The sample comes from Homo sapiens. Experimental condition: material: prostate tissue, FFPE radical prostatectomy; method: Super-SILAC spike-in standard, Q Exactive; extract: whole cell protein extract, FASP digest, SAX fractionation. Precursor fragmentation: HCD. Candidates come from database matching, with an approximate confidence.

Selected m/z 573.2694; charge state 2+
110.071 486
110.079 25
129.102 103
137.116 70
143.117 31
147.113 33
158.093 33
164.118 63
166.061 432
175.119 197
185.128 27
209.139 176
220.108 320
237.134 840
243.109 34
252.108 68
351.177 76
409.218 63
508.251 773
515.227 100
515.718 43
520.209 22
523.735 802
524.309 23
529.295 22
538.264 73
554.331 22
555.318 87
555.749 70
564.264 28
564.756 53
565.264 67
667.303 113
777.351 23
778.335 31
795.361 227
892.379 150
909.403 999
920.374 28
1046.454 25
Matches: {"VHNQEEYAR": 0.99}
Formula: C48H72N16O17
Calculated mass: 1144.5261 Da
Error: -1.6 ppm
Backbone bonds with an ion: 7 of 8
Order taken from the database: Y7-A8
Assignments: 175.119 y1 | 409.218 y3 | 538.264 y4 | 667.303 y5 | 795.361 y6 | 909.403 y7 | 1046.454 y8 | 523.735 y8 2+ | 237.134 b2 | 351.177 b3 | 158.093 y1-NH3 | 777.351 y6-H2O | 778.335 y6-NH3 | 892.379 y7-NH3 | 515.227 y8-NH3 2+ | 209.139 a2 | 564.264 precursor-H2O 2+ | 564.756 precursor-NH3 2+ | 243.109 int(NQ) | 252.108 int(HN) | 110.071 imm(H)